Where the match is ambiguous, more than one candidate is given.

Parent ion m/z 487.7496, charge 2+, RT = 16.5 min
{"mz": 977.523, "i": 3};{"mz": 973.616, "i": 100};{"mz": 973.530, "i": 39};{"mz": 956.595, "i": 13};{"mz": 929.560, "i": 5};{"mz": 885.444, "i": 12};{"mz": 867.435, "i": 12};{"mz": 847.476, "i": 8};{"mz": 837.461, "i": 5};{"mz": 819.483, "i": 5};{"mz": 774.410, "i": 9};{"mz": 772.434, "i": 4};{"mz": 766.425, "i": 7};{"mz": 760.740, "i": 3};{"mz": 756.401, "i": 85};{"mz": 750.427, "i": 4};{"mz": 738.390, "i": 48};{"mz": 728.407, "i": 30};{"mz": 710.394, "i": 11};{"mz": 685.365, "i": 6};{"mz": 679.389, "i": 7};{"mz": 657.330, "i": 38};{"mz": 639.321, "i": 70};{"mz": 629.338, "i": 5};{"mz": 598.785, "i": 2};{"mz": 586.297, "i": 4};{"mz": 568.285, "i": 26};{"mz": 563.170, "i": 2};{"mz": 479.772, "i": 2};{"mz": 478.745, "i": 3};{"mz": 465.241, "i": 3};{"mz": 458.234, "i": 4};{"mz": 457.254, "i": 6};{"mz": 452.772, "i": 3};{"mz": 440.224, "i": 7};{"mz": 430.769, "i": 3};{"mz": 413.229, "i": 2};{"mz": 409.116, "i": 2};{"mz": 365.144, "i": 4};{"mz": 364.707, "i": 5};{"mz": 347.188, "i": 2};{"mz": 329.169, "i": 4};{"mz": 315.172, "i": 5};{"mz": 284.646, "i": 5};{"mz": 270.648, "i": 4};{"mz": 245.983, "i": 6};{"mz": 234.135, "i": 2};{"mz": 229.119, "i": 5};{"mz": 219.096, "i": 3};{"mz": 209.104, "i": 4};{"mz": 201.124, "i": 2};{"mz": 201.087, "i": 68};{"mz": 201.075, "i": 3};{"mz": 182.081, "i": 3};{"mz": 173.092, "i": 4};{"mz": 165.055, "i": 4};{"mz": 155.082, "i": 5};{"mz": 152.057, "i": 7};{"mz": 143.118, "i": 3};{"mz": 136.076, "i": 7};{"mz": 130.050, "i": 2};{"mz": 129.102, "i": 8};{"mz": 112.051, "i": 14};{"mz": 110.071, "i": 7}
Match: EATRQAVEA (99%)
Formula: C39H67N13O16
Calculated monoisotopic mass: 973.4829 Da
Explained intensity: 57%
Bond coverage: 6 of 8
Taxon: Homo sapiens
Neutral mass: 973.485 Da
Stretches of unproven order: E1-A2, T3-R4
Matched peaks: {"a(2)": 173.09, "b(2)": 201.09, "internal VE-CO": 201.12, "y(2)": 219.10, "internal VE": 229.12, "b(5)-H2O^2+": 284.65, "b(6)^2+": 329.17, "b(4)-H2O": 440.22, "internal ATRQ": 457.25, "b(4)": 458.23, "parent-H2O^2+": 478.75, "b(5)-H2O": 568.29, "b(5)": 586.30, "a(6)": 629.34, "b(6)-H2O": 639.32, "b(6)": 657.33, "a(7)": 728.41, "b(7)-H2O": 738.39, "b(7)": 756.40, "y(7)": 774.41, "b(8)-H2O": 867.44, "b(8)": 885.44}

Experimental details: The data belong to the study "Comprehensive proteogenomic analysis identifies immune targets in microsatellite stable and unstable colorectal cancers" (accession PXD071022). This one is from Homo sapiens. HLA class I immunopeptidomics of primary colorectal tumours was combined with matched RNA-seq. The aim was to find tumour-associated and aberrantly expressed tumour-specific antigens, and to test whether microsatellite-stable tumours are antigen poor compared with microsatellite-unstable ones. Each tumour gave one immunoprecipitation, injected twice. The sample: material: primary tumor tissue (colon); clinical group: colorectal adenocarcinoma; extract: HLA class I peptides (W6/32 immunoprecipitation). Which protease was used? None; the peptides were measured undigested. Instrument: Orbitrap Ascend.